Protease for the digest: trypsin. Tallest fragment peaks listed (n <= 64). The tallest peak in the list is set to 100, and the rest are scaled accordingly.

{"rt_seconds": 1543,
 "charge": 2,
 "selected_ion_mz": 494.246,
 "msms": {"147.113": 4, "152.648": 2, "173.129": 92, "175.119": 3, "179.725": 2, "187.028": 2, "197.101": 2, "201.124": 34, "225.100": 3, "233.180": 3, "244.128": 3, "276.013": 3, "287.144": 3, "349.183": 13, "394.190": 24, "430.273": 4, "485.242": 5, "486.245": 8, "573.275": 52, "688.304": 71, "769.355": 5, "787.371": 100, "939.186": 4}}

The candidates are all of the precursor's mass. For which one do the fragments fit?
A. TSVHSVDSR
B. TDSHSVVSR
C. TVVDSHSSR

TVVDSHSSR, candidate C. The counts of b and y ions that match are 1 for A, 1 for B and 9 for C.

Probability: 99%
Peaks accounted for: 175.12 y1 +R | 349.18 y3 +SS | 486.25 y4 +H | 573.28 y5 +S | 287.14 y5^2 | 688.30 y6 +D | 787.37 y7 +V | 394.19 y7^2 | 201.12 b2 +TV | 769.36 y7-18 | 173.13 a2 | 485.24 parent-18^2 | 225.10 int SH